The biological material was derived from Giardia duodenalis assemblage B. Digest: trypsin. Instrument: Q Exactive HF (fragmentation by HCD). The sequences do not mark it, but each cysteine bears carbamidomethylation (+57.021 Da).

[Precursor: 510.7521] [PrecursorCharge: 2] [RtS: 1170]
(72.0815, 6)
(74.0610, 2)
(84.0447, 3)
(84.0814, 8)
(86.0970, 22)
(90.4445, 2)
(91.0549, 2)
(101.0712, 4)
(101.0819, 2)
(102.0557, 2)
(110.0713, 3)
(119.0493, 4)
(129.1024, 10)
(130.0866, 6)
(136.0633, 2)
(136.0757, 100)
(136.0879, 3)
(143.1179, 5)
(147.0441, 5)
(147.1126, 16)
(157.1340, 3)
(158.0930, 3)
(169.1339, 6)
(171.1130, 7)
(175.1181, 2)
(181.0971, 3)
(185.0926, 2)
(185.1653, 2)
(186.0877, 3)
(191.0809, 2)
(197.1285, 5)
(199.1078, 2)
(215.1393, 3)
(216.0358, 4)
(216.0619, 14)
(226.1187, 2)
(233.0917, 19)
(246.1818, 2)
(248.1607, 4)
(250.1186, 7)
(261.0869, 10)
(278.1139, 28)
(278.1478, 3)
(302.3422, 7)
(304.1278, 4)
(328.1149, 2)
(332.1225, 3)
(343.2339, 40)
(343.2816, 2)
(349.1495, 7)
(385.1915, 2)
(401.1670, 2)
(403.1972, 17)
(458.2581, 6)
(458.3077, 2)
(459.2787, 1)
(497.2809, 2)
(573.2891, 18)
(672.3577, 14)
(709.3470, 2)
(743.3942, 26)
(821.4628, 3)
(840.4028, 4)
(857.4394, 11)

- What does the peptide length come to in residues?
  A total of 9 residues.

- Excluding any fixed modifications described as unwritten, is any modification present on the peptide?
  Negative.

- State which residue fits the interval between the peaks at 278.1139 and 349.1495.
  The gap comes to 71.0356. The residue that fits is alanine (A), residue mass 71.0371.

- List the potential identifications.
  YNAVDDPVK
Probability: 99%

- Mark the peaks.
  y1 (147.11), y2 (246.18), y3 (343.23), y4 (458.26), y5 (573.29), y6 (672.36), y7 (743.39), y8 (857.44), b2 (278.11), b3 (349.15), y1-H2O (129.10), y1-NH3 (130.09), y8-NH3 (840.40), b2-NH3 (261.09), b3-NH3 (332.12), a2 (250.12), int AV-CO (143.12), int NA-CO (158.09), int PV-CO (169.13), int AV (171.11), int NA (186.09), int PV (197.13), int DDP (328.11), int AVDD (401.17), imm. V (72.08), imm. K-NH3 (84.08), imm. Y (136.08)

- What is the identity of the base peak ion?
  m/z 136.0757 is identified as imm. Y, representing the immonium ion of tyrosine.

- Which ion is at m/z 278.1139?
  The peak at m/z 278.1139 comes from b2, that is, the first 2 residues (YN), charge 1+.

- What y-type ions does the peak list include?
  y1, y2, y3, y4, y5, y6, y7 and y8.